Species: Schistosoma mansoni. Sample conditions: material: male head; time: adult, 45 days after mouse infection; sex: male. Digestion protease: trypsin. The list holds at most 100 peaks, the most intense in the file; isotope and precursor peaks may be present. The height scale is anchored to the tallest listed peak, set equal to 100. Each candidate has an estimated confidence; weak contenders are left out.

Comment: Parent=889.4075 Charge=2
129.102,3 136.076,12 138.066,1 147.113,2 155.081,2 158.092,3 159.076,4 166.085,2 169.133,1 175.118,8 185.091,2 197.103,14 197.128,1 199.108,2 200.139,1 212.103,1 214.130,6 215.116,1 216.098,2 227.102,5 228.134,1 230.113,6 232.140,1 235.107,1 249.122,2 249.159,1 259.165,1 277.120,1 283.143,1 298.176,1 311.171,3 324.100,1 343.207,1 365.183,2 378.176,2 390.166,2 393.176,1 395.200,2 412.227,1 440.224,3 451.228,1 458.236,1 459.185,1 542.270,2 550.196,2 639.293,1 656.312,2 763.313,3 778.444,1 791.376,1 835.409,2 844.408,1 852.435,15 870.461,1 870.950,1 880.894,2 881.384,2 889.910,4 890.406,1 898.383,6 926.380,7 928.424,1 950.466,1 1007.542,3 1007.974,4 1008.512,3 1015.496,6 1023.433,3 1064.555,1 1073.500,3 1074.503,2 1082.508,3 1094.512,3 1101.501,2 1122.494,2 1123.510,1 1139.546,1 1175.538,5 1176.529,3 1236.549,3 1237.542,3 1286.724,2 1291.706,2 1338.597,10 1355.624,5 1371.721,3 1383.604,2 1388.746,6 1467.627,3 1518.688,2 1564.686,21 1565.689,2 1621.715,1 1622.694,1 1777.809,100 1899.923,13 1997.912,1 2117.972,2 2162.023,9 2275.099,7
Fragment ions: y1+ +R (175.118), y2+ +G (232.140), y3+ +Y (395.200), y4+ +F (542.270), y5+ +N (656.312), y7+ +PV (852.435), y8+ +Y (1015.496), y9+ +C[Carbamidomethyl] (1175.538), y10+ +Y (1338.597), y11+ +E (1467.627), y12+ +P (1564.686), b2+ +GR (214.130), b4+ +PE (440.224), b6+ +YC[Carbamidomethyl] (763.313), b7+ +Y (926.380), b8+ +P (1023.433), b9+ +V (1122.494), b10+ +N (1236.549), b11+ +F (1383.604), y1-NH3+ (158.092), y2-NH3+ (215.116), y3-NH3+ (378.176), y5-NH3+ (639.293), y7-NH3+ (835.409), b2-NH3+ (197.103), a4+ (412.227), a7+ (898.383), a9+ (1094.512), a11+ (1355.624), prec-NH3++ (880.894), prec+ (1777.809), internal PVN (311.171), internal PEY (390.166), internal PVNF (458.236), internal PEYC[Carbamidomethyl] (550.196), Imm-Y (136.076), b10+ isotope (1237.542), y12+ isotope (1565.689)
Best hit: GRPEYC[Carbamidomethyl]YPVNFYGR
ID confidence: high, 99%
Mods: carbamidomethylation on C6; Chemical formula: C81H112N22O22S; Theoretical neutral mass: 1776.8042 Da; Precursor mass error: -2.1 ppm; Share of listed intensity explained: 65%; Backbone bonds with an ion: 12 of 13; Protein match: Alpha-1,4 glucan phosphorylase (A0A3Q0KNL7); Organism: Schistosoma mansoni; Neutral mass: 1776.800 Da